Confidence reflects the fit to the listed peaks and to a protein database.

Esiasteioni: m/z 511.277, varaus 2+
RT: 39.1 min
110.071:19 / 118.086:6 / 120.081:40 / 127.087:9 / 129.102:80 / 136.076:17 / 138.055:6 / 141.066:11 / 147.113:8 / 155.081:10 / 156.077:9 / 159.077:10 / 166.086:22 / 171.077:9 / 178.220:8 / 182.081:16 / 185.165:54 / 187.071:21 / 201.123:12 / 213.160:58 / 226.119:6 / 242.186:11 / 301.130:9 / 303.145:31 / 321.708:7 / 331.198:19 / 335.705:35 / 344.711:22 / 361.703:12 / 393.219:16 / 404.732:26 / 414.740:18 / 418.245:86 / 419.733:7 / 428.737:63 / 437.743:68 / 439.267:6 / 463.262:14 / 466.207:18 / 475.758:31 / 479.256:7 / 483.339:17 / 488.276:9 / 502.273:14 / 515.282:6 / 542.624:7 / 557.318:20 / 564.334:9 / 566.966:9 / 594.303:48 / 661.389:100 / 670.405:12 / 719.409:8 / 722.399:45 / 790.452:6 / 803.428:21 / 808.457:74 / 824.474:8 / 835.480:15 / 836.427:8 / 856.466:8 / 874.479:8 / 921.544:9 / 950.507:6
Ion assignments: 166.09 [y1], 303.15 [y2], 466.21 [y3], 594.30 [y4], 722.40 [y5], 361.70 [y5²⁺], 835.48 [y6], 418.25 [y6²⁺], 950.51 [y7], 475.76 [y7²⁺], 187.07 [b2], 719.41 [b6], 856.47 [b7], 428.74 [b7²⁺], 419.73 [b7-H2O²⁺], 159.08 [a2], 502.27 [p-H2O²⁺], 557.32 [int KKYH], 110.07 [H immonium], 120.08 [F immonium], 136.08 [Y immonium]
Best hit: ADLKKYHF, probability 0.99
Formula: C49H72N12O12
Calculated monoisotopic mass: 1020.5393 Da
Intensity explained: 39%
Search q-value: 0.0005
Source protein: Ubiquitin-like modifier-activating enzyme ATG7 (ATG7, O95352)
Location: 137-144
Taxon: Homo sapiens
Neutral mass: 1020.539 Da
Residues whose order the peaks leave open: none

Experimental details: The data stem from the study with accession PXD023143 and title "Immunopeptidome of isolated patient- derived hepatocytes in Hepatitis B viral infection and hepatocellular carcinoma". Taxonomy: Homo sapiens. A protease was not used on the sample before the peptides were measured. Acquired on Orbitrap Fusion Lumos with HCD.